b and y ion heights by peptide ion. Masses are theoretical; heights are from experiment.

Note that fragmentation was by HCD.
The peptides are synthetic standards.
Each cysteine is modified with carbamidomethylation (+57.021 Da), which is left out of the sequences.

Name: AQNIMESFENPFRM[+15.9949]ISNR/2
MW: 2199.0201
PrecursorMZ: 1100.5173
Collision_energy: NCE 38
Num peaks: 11
175.119 469 y1
200.103 851 b2
289.162 39 y2
314.146 999 b3
376.194 178 y3
427.230 277 b4
489.278 114 y4
558.270 29 b5
687.313 30 b6
774.345 24 b7
1564.721 31 b13

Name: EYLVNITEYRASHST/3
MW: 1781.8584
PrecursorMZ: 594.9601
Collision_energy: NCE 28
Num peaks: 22
120.066 19 y1
207.098 57 y2
293.113 342 b2
344.156 57 y3
406.197 113 b3
411.199 33 y7++
431.188 35 y4
475.720 50 y8++
502.226 39 y5
505.266 20 b4
526.244 391 y9++
582.786 365 y10++
639.807 999 y11++
658.327 59 y6
689.341 680 y12++
745.884 307 y13++
821.390 158 y7
827.415 30 y14++
950.433 150 y8
1051.480 457 y9
1164.564 66 y10
1278.607 41 y11

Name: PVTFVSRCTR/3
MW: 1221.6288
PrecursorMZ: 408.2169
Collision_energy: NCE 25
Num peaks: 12
175.119 11 y1
197.128 72 b2
276.167 2 y2
298.176 10 b3
340.169 6 y5++
389.703 15 y6++
436.197 4 y3
445.245 4 b4
463.237 73 y7++
513.761 999 y8++
563.295 456 y9++
778.399 1 y6

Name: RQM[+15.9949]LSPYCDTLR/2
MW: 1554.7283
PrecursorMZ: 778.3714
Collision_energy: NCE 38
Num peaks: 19
175.119 702 y1
285.167 71 b2
288.203 108 y2
365.189 21 b6++
389.251 999 y3
432.202 22 b3
504.278 73 y4
545.286 28 b4
632.318 141 b5
664.308 59 y5
691.316 21 b11++
892.435 70 b7
924.424 422 y7
1011.456 199 y8
1052.465 32 b8
1124.541 153 y9
1167.492 87 b9
1268.540 30 b10
1271.576 17 y10

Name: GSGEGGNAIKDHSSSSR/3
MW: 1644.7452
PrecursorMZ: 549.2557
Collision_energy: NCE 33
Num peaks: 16
145.061 183 b2
330.657 60 y6++
331.125 49 b4
436.215 88 y4
436.217 88 b10++
452.218 108 y8++
523.247 196 y5
544.278 118 y10++
601.300 98 y11++
629.810 229 y12++
658.321 999 y13++
660.306 156 y6
722.842 179 y14++
751.353 662 y15++
775.333 111 y7
903.428 116 y8

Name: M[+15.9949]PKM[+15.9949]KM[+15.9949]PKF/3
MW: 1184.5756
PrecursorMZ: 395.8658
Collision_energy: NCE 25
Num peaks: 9
166.086 443 y1
245.095 63 b2
269.638 85 y4++
391.234 408 y3
407.204 222 y6++
471.251 142 y7++
510.756 246 b8++
519.777 999 y8++
648.321 166 b5

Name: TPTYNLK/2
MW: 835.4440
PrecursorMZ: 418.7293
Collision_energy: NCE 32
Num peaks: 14
147.113 159 y1
199.108 201 b2
260.197 136 y2
269.155 3 y4++
300.155 13 b3
319.679 6 y5++
368.205 999 y6++
374.240 218 y3
463.219 7 b4
537.303 342 y4
577.262 16 b5
638.351 692 y5
690.346 4 b6
735.404 152 y6

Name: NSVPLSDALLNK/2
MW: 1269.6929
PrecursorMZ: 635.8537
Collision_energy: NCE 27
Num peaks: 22
147.113 7 y1
202.082 163 b2
261.156 17 y2
301.151 377 b3
374.240 16 y3
398.203 4 b4
437.256 2 y8++
485.782 305 y9++
487.324 12 y4
511.287 1 b5
535.316 63 y10++
558.361 20 y5
578.832 1 y11++
598.320 8 b6
673.388 16 y6
760.420 58 y7
784.384 1 b8
873.504 25 y8
897.468 1 b9
970.557 999 y9
1069.625 31 y10
1156.657 2 y11

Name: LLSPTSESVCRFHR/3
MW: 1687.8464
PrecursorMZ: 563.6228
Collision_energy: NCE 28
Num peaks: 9
175.119 46 y1
227.175 182 b2
314.207 47 b3
481.243 28 y7++
589.280 55 y9++
639.804 89 y10++
688.330 424 y11++
731.846 999 y12++
788.388 135 y13++

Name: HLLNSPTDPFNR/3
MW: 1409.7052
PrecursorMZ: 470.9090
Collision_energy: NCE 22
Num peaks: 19
175.119 28 y1
251.150 96 b2
267.145 422 y4++
283.158 40 b5++
289.162 31 y2
324.659 97 y5++
364.234 38 b3
382.208 60 b7++
423.709 216 y7++
436.230 78 y3
467.225 26 y8++
478.277 129 b4
533.283 999 y4
565.309 429 b5
648.310 246 y5
749.358 166 y6
763.410 49 b7
846.410 40 y7
878.437 114 b8

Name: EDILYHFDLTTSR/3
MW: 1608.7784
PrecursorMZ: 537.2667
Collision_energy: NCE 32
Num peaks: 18
175.119 78 y1
232.627 14 y4++
245.077 165 b2
262.151 68 y2
358.161 33 b3
363.199 254 y3
420.217 13 y7++
464.246 377 y4
488.746 999 y8++
570.278 500 y9++
577.330 265 y5
626.820 457 y10++
683.362 115 y11++
692.357 365 y6
740.875 61 y12++
839.426 878 y7
976.485 198 y8
1139.548 62 y9

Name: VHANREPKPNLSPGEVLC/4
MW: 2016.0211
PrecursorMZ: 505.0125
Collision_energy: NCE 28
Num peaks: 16
179.048 999 y1
237.135 132 b2
292.133 251 y2
308.172 22 b3
499.936 63 b14+++
542.950 166 b15+++
575.973 44 b16+++
607.316 26 y11++
628.847 34 b11++
672.363 199 b12++
707.358 105 b6
749.400 109 b14++
813.921 608 b15++
855.436 23 y15++
863.455 351 b16++
932.506 33 b8